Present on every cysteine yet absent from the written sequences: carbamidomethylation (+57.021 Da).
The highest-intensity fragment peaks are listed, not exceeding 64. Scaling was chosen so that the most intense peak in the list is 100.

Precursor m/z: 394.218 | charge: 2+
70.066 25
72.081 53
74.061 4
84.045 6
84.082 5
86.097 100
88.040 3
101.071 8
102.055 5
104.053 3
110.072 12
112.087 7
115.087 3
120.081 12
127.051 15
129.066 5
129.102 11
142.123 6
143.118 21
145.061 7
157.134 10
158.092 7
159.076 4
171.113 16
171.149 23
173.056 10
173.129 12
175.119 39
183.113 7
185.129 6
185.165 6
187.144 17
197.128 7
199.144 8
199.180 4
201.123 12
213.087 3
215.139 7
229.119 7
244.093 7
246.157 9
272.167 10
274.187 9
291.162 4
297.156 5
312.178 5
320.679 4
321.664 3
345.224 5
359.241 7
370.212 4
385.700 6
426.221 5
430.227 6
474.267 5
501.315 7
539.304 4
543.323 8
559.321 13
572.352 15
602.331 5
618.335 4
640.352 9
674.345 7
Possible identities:
#1 IDAELAR (possible, 60%)
#2 LDDVVAR (unlikely, 30%)
#3 LDAELAR (unlikely, 5%)
Neutral mass: 786.421 Da
Marked peaks (top candidate):
m/z 86.097: L/I immonium
m/z 175.119: y1
m/z 559.321: y5
m/z 201.123: a2
m/z 246.157: y2
m/z 359.241: y3
m/z 229.119: b2
m/z 112.087: R-NH3 immonium
m/z 158.092: y1-NH3
m/z 674.345: y6
m/z 84.045: E-H2O immonium
m/z 102.055: E immonium
m/z 88.040: D immonium

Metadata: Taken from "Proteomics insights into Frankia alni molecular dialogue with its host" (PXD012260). Sample organism: Frankia alni ACN14a. The sample: strain: ACN14a. The peptides result from digestion with trypsin. The mass spectrometer was Q Exactive.